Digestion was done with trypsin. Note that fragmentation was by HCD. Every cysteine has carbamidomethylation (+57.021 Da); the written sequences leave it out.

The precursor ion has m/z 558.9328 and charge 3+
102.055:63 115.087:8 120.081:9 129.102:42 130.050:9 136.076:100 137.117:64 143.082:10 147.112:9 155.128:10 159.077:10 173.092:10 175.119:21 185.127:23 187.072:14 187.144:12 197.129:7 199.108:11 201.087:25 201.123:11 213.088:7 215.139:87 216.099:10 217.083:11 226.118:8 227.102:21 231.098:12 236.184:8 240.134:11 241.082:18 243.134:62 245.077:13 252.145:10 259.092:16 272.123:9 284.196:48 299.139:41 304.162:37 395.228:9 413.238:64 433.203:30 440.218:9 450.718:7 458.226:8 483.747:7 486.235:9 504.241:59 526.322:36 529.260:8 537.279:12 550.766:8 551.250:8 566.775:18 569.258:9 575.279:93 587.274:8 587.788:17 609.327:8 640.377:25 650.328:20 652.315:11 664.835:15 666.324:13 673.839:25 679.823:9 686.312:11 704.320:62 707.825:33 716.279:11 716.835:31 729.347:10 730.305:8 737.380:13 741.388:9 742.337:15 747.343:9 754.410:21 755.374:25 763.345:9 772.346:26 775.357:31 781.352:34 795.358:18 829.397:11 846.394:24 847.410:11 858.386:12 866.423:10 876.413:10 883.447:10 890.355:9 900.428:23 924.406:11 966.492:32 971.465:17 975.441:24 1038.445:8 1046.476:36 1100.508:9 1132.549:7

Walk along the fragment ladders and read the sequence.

The precursor at m/z 558.9328, charge 3+, has a neutral mass of 1673.777 Da.

y ladder, read from the C-terminal end, beginning with water plus a proton (19.018):
y1 175.119: +156.101 = R
y2 304.162: +129.043 = E
y3 433.203: +129.041 = E
y4 504.241: +71.038 = A
y5 575.279: +71.038 = A
y6 704.320: +129.041 = E
y7 775.357: +71.037 = A
y8 846.394: +71.037 = A
y9 975.441: +129.047 = E
y10 1046.476: +71.035 = A
What is left from the last y ion to MH+: 628.31 = a stretch that the mass alone does not identify

b ladder, read from the N-terminal end, beginning with a proton (1.007):
b2 243.134: +242.127 = a mass that would fit E + L/I, or K + N
b? 829.397: +586.263 = a stretch that the mass alone does not identify
b? 900.428: +71.031 = A
b? 971.465: +71.037 = A
b? 1100.508: +129.043 = E

b 243.134 plus y 1046.476 differs from the neutral mass plus two protons by 386.18 = a stretch that the mass alone does not identify

These singly charged ions give only part of the sequence: <gap 242.127><gap 386.18>AEAAEAAEER.

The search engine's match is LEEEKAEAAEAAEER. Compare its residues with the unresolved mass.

242.127 = LE (calculated 242.127)
386.18 = EEK (calculated 386.180)
The peptide's calculated mass is 1673.774 Da.

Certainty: 0.99
Peak assignments: 102.055: imm. E | 175.119: y1 | 215.139: a2 | 243.134: b2 | 272.123: internal-AEA | 304.162: y2 | 433.203: y3 | 450.718: b8^2 | 458.226: internal-EEKA | 486.235: b9^2 | 504.241: y4 | 550.766: b10^2 | 575.279: y5 | 587.788: y11^2 | 652.315: y12^2 | 686.312: b13^2 | 704.320: y6 | 707.825: y13-18^2 | 716.835: y13^2 | 772.346: y14-18^2 | 775.357: y7 | 781.352: y14^2 | 829.397: b7 | 846.394: y8 | 900.428: b8 | 971.465: b9 | 975.441: y9 | 1046.476: y10 | 1100.508: b10